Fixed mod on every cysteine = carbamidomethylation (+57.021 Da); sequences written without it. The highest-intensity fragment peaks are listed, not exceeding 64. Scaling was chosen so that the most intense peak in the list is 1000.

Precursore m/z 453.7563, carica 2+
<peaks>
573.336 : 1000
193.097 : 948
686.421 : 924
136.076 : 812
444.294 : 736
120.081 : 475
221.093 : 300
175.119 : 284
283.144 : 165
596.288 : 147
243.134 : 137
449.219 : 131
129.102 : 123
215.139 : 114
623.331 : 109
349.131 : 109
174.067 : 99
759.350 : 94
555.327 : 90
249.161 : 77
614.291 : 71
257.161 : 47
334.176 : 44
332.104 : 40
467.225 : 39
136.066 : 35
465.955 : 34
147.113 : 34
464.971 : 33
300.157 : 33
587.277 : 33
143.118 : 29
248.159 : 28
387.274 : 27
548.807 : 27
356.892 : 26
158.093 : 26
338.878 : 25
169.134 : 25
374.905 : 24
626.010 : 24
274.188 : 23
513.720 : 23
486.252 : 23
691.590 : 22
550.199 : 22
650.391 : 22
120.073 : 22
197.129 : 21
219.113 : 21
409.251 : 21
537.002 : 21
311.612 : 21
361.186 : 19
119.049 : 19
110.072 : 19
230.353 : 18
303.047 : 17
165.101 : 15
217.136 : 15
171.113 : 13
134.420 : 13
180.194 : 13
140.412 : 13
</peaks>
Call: GYLEGLVR
Match probability: 99%
Modified residues: none
Explained intensity: 70%
Precursor neutral mass: 905.498 Da
Ions assigned:
  136.076 immonium Y
  143.118 GL-CO internal
  158.093 y1-NH3
  171.113 GL internal
  175.119 y1
  193.097 a2
  215.139 LE-CO internal
  221.093 b2
  243.134 LE internal
  257.161 y2-NH3
  274.188 y2
  300.157 LEG internal
  334.176 b3
  387.274 y3
  444.294 y4
  555.327 y5-H2O
  573.336 y5
  686.421 y6

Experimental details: The sample analysed here came from Homo sapiens. Peptides were fragmented with HCD.